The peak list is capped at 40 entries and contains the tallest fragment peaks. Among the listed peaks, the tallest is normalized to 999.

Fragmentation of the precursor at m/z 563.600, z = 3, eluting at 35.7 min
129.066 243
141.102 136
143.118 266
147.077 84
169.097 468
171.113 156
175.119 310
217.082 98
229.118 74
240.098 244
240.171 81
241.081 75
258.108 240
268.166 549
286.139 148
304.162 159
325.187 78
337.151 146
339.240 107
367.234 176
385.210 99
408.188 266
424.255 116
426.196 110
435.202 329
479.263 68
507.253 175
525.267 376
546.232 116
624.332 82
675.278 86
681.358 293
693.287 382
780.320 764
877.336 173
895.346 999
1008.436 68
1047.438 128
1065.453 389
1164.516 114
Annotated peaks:
* 175.119 = y1
* 304.162 = y2
* 435.202 = y3
* 693.287 = y5
* 780.320 = y6
* 895.346 = y7
* 1008.436 = y8
* 1065.453 = y9
* 1164.516 = y10
* 258.108 = b2
* 426.196 = b4
* 525.267 = b5
* 624.332 = b6
* 681.358 = b7
* 546.232 = y4-H2O
* 675.278 = y5-H2O
* 877.336 = y7-H2O
* 1047.438 = y9-H2O
* 240.098 = b2-H2O
* 241.081 = b2-NH3
* 337.151 = b3-H2O
* 408.188 = b4-H2O
* 507.253 = b5-H2O
* 141.102 = int. PA-CO
* 143.118 = int. AV-CO
* 169.097 = int. PA
* 171.113 = int. AV
* 217.082 = int. SE
* 229.118 = int. LD
* 268.166 = int. PAV
* 286.139 = int. GLD
* 367.234 = int. PAVV
* 385.210 = int. VGLD
* 424.255 = int. PAVVG
Candidates, best first: {"EQPAVVGLDSEEMER": "confident"}
Explained intensity: 93%
Bonds covered: 11 of 14
From protein: mRNA-decapping enzyme 1A (DCP1A, Q9NPI6)
Protein positions: 230-244
Measured neutral mass: 1687.778 Da

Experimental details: The sample was sourced from Homo sapiens. The sample was digested using trypsin. Fragmentation technique: HCD.